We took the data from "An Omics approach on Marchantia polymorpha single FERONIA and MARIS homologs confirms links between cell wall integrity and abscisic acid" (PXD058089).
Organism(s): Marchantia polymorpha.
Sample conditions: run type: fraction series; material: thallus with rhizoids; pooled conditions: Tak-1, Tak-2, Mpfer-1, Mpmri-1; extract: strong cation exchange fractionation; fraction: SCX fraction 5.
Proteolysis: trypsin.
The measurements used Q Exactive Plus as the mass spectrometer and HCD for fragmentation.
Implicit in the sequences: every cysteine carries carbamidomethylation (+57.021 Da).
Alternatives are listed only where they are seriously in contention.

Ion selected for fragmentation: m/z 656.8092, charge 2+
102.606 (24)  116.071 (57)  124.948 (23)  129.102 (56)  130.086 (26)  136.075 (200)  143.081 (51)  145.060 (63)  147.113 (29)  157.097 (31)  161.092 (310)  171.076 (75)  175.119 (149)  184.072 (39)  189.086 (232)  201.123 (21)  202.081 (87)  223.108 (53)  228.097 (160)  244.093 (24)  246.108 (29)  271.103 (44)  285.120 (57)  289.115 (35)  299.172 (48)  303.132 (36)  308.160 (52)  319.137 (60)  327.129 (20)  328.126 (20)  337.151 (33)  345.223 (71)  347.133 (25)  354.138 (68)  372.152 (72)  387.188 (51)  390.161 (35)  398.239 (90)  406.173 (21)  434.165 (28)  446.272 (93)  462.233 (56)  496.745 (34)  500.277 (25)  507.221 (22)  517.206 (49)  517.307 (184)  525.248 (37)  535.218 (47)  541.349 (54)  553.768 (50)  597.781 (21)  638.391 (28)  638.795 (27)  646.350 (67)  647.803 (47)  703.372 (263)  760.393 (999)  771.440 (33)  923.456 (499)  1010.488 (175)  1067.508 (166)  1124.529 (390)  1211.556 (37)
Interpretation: TSGGSYGGEATGIR, 99%
Monoisotopic mass: 1311.6055 Da
Explained intensity: 81%
Cleavages seen: 12 of 13
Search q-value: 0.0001
Observed mass: 1311.604 Da
Residues whose order the peaks leave open: G12-I13
Labelled peaks: y8 at 760.393; y9 at 923.456; y12 at 1124.529; a2 at 161.092; y7 at 703.372; b2 at 189.086; imm(Y) at 136.075; y5 at 517.307; y10 at 1010.488; y11 at 1067.508; b3-H2O at 228.097; y1 at 175.119; y4 at 446.272; SGG internal at 202.081; b2-H2O at 171.076; b5-H2O at 372.152; y3 at 345.223; y6 at 646.350; SG internal at 145.060; b4-H2O at 285.120; y9^2 at 462.233; y12-H2O^2 at 553.768; b6-H2O at 535.218; precursor-H2O^2 at 647.803; SGG-H2O internal at 184.072; y13 at 1211.556; y11-H2O^2 at 525.248; b4 at 303.132; SGGS internal at 289.115; b5 at 390.161; y10-H2O^2 at 496.745; b3 at 246.108; y5-NH3 at 500.277; GGE internal at 244.093